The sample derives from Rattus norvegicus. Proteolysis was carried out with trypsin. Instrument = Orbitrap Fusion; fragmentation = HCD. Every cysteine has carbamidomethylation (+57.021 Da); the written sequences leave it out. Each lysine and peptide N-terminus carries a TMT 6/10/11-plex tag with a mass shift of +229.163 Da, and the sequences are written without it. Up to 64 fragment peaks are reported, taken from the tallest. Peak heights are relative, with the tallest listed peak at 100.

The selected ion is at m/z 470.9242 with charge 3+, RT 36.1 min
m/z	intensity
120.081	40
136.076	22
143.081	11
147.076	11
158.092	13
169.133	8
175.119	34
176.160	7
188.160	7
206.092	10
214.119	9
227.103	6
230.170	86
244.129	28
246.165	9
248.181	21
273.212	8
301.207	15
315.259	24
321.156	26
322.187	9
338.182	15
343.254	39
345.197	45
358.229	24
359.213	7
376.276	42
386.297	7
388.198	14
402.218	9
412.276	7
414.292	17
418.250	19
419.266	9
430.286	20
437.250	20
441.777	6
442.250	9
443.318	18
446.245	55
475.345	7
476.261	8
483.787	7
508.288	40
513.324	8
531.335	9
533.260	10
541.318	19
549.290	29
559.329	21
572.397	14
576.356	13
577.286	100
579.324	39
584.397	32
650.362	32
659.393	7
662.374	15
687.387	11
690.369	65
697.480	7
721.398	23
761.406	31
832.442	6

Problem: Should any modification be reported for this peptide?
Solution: No.

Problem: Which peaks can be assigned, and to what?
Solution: 175.119 -> y1 +R | 338.182 -> y2 +Y | 437.250 -> y3 +V | 508.288 -> y4 +A | 579.324 -> y5 +A | 650.362 -> y6 +A | 721.398 -> y7 +A | 345.197 -> b1 +D | 446.245 -> b2 +T | 577.286 -> b3 +M | 690.369 -> b4 +L | 761.406 -> b5 +A | 832.442 -> b6 +A | 158.092 -> y1-NH3 | 321.156 -> y2-NH3 | 418.250 -> a2 | 549.290 -> a3 | 662.374 -> a4 | 143.081 -> internal-AA | 214.119 -> internal-AAA | 136.076 -> imm Y | 230.170 -> cleaved tag

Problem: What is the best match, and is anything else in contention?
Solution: {"DTMLAAAAVYR": 0.99}

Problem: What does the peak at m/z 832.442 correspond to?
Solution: The ion b6 gives the peak at m/z 832.442; it corresponds to the first 6 residues (DTMLAA), charge 1+.

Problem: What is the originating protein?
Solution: Arginine-hydroxylase NDUFAF5, mitochondrial (Ndufaf5, B2GV71), residues 277 to 287; number of other genes with the same peptide: 1.

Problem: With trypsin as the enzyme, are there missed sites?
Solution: No missed cleavages.

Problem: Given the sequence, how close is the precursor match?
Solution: The theoretical value, m/z 470.9253, yields a relative error of -2.3 ppm.